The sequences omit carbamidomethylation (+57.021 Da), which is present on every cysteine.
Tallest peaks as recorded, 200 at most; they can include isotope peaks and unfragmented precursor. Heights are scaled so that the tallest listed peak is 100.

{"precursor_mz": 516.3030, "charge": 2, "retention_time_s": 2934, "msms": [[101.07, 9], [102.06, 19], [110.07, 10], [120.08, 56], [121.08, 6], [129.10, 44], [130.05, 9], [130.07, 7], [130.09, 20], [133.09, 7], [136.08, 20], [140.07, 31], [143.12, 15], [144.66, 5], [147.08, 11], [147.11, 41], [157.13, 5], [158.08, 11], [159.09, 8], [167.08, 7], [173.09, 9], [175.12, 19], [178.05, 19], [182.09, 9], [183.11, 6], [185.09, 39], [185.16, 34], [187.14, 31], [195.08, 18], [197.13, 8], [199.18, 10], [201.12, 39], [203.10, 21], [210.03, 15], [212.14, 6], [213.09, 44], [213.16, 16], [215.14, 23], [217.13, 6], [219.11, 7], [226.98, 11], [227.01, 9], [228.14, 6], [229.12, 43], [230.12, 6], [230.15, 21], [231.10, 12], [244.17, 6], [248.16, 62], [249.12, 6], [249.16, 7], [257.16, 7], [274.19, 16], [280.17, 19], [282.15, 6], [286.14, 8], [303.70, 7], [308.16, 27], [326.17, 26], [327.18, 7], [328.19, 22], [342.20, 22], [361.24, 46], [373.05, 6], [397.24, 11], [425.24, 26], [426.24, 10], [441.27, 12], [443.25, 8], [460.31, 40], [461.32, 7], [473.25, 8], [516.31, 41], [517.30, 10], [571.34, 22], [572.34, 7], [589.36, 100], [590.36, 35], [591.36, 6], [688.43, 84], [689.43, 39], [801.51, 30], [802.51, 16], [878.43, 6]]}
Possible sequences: {"ETLVEVLTK": "99%"}
Modifications: none | Monoisotopic mass: 1030.5910 Da | Mass error: +0.4 ppm | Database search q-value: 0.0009 | From protein: Unconventional myosin-IXb (Myo9b, Q9QY06) | Location: 447-455 | Species: Mus musculus | Observed mass: 1030.591 Da | Order taken from the database: E1-T2
Ion assignments:
* 102.06 = a1
* 129.10 = y1-H2O
* 130.09 = y1-NH3
* 147.11 = y1
* 185.16 = internal-LV-CO
* 187.14 = internal-TL-CO
* 197.13 = internal-TL-H2O
* 201.12 = internal-VE-CO
* 203.10 = a2
* 213.09 = b2-H2O
* 213.16 = internal-LV
* 215.14 = internal-TL
* 229.12 = internal-VE
* 230.12 = internal-VE 13C
* 230.15 = y2-H2O
* 231.10 = b2
* 248.16 = y2
* 249.16 = y2 13C
* 326.17 = b3-H2O
* 328.19 = internal-VEV
* 342.20 = internal-LVE
* 361.24 = y3
* 425.24 = b4-H2O
* 426.24 = b4-H2O 13C
* 441.27 = internal-LVEV
* 443.25 = b4
* 460.31 = y4
* 461.32 = y4 13C
* 571.34 = y5-H2O
* 572.34 = y5-H2O 13C
* 589.36 = y5
* 590.36 = y5 13C
* 591.36 = y5 13C2
* 688.43 = y6
* 689.43 = y6 13C
* 801.51 = y7
* 802.51 = y7 13C

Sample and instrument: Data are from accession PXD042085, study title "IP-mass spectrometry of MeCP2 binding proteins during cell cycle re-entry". The biological source of the sample is Mus musculus. Conditions of this sample: strain: NIH3T3; material: cells; time: 9 hours. The digestion used trypsin. For these measurements the instrument was Q Exactive.